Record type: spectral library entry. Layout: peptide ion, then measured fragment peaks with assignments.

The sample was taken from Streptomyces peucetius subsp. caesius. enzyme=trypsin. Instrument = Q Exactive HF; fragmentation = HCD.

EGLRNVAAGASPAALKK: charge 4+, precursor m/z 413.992
115.09;160 internal-AA-CO
129.07;314 internal-AG
129.10;627 y(1)-H2O
130.09;115 y(1)-NH3
141.10;69 internal-PA-CO
143.08;84 internal-AA
143.12;64
147.11;170 y(1)
155.08;135
158.09;67
159.08;89 a(2)
169.10;172 internal-PA
171.08;101
175.12;216
180.45;70
198.09;114 internal-GAS-H2O
199.11;82
200.10;201 internal-AAG
216.10;106 internal-GAS
219.63;65 b(4)-H2O 2+
224.53;122
224.56;117
235.12;66
240.13;268 internal-PAA
242.19;127 internal-LK
244.13;118
269.12;70
275.21;116 y(2)
276.65;70 b(5)-H2O 2+
282.15;66 b(3)-H2O
287.14;63 internal-AGAS
288.20;72
301.52;126
303.67;252
312.19;113
314.21;216 y(6) 2+
321.19;91
325.23;75
343.21;106
353.22;87 internal-PAAL
357.73;220 y(7) 2+
388.29;74 y(3)
401.29;120
416.26;132
438.25;319 b(4)-H2O
459.33;151 y(4)
500.36;176
515.33;277
524.29;133
530.37;240 y(5)
552.29;1000 b(5)-H2O
554.83;99
555.35;65
564.81;70
570.30;110 b(5)
571.40;65
586.37;613
614.36;85
623.36;127
627.42;561 y(6)
651.36;235 b(6)-H2O
652.35;73 b(6)-NH3
714.45;232 y(7)
842.51;171 y(9)
Reliability: 0.99

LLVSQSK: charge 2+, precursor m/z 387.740
55.05;18
56.05;21
70.07;273
72.08;329 imm. V
74.06;23
84.04;53 imm. Q-NH3
84.08;104 imm. K-NH3
86.10;1000 imm. L/I
88.04;19
101.07;96 imm. Q
102.06;19
110.07;66
112.09;24
113.07;37
120.08;26
129.10;520 y(1)-H2O
130.09;43 y(1)-NH3
136.08;40
141.10;72
143.12;142
147.11;71 y(1)
155.12;18
157.10;86
158.09;22
159.08;24
159.09;23
169.10;40 internal-VS-H2O
170.06;35
171.11;42
171.15;22
175.12;192
185.17;67 internal-LV-CO
187.11;20 internal-VS
197.13;27
199.18;447 a(2)
200.14;24
201.12;18
213.16;23 internal-LV
216.10;25 internal-SQ
216.14;19 y(2)-H2O
218.15;43
227.18;88 b(2)
234.15;107 y(2)
242.19;18
251.10;39
254.15;17
272.17;83
286.14;20
297.16;24 internal-VSQ-H2O
301.52;38
315.17;17 internal-VSQ
344.19;28 y(3)-H2O
345.18;52 y(3)-NH3
358.21;16
362.20;39 y(3)
376.22;48
383.19;19
449.23;162 y(4)
489.31;20
548.30;169 y(5)
604.32;19
609.34;18
618.34;29
661.39;33 y(6)
Reliability: 0.99